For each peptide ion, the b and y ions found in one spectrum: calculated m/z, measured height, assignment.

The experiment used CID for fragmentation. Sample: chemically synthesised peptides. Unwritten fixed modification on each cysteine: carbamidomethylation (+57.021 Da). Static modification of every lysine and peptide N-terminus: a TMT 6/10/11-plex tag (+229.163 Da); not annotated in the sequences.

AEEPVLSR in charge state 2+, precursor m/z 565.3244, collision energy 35
175.119:13 (y1)|237.655:1 (y4^2+)|262.151:4 (y2)|301.207:21 (b1)|350.703:1 (y6^2+)|375.235:8 (y3)
415.224:2 (y7^2+)|430.250:62 (b2)|474.303:5 (y4)|559.292:100 (b3)|571.356:82 (y5)|656.345:7 (b4)
700.399:40 (y6)|755.414:69 (b5)|829.441:21 (y7)|868.498:46 (b6)|955.530:29 (b7)

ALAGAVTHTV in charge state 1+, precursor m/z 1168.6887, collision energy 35
414.291:9 (b2)|457.241:3 (y4)|485.328:15 (b3)|542.350:24 (b4)|556.309:1 (y5)|613.387:65 (b5)
684.367:16 (y7)|712.456:100 (b6)|755.405:8 (y8)|813.503:76 (b7)|868.489:13 (y9)|950.562:60 (b8)
1051.610:67 (b9)

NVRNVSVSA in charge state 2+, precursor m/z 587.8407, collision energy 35
177.087:4 (y2)|276.155:1 (y3)|344.213:8 (b1)|357.216:14 (b4^2+)|366.704:1 (y7^2+)|406.751:7 (b5^2+)
443.282:8 (b2)|450.267:61 (b6^2+)|462.256:1 (y5)|499.801:55 (b7^2+)|543.317:100 (b8^2+)|599.383:4 (b3)
713.426:3 (b4)|732.400:6 (y7)|812.494:7 (b5)|831.468:11 (y8)|899.526:16 (b6)|998.594:16 (b7)

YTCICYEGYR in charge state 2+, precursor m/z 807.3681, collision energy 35
338.182:2 (y2)|344.158:1 (y5^2+)|393.234:28 (b1)|395.204:56 (y3)|480.716:2 (y7^2+)|494.281:10 (b2)
524.246:2 (y4)|560.731:1 (y8^2+)|654.312:24 (b3)|687.310:17 (y5)|767.396:48 (b4)|847.340:30 (y6)
927.427:36 (b5)|960.424:12 (y7)|1090.490:35 (b6)|1120.455:32 (y8)|1219.532:100 (b7)|1221.503:88 (y9)
1276.554:29 (b8)|1439.617:21 (b9)

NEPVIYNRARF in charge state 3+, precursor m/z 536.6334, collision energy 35
322.187:3 (y2)|332.188:3 (y5^2+)|344.213:10 (b1)|393.224:11 (y3)|413.720:4 (y6^2+)|470.262:6 (y7^2+)
473.256:90 (b2)|519.796:1 (y8^2+)|568.322:100 (y9^2+)|570.308:16 (b3)|608.338:20 (b8^2+)|632.844:7 (y10^2+)
643.856:17 (b9^2+)|663.369:3 (y5)|669.377:80 (b4)|721.907:1 (b10^2+)|782.461:26 (b5)|826.432:3 (y6)
945.524:3 (b6)

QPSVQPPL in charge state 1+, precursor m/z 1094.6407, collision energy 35
326.207:3 (y3)|358.229:8 (b1)|542.314:4 (b3)|641.382:18 (b4)|737.419:12 (y7)|769.441:100 (b5)
866.493:4 (b6)|963.546:1 (b7)

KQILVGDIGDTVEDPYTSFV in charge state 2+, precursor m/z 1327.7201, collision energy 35
587.428:4 (b1)|713.350:12 (y6)|715.487:6 (b2)|749.456:17 (b10^2+)|799.980:5 (b11^2+)|828.571:11 (b3)
849.514:5 (b12^2+)|914.035:8 (b13^2+)|941.655:15 (b4)|971.549:100 (b14^2+)|1020.075:4 (b15^2+)|1040.723:24 (b5)
1056.488:1 (y9)|1097.745:3 (b6)|1101.607:11 (b16^2+)|1152.130:5 (b17^2+)|1157.536:1 (y10)|1195.646:6 (b18^2+)
1212.772:42 (b7)|1269.181:4 (b19^2+)|1382.877:3 (b9)|1442.669:3 (y13)|1497.904:18 (b10)|1598.952:3 (b11)
1614.717:2 (y15)|1698.020:6 (b12)|1827.063:10 (b13)|1942.090:26 (b14)

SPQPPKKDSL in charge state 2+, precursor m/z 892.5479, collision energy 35
317.202:7 (b1)|542.314:16 (b3)|621.895:21 (y7^2+)|691.419:2 (y4)|725.971:7 (b7^2+)|734.450:47 (y9^2+)
736.419:1 (b5)|783.485:100 (b8^2+)|827.001:6 (b9^2+)|1048.677:1 (y5)|1093.677:2 (b6)|1145.729:4 (y6)
1242.782:30 (y7)|1467.894:12 (y9)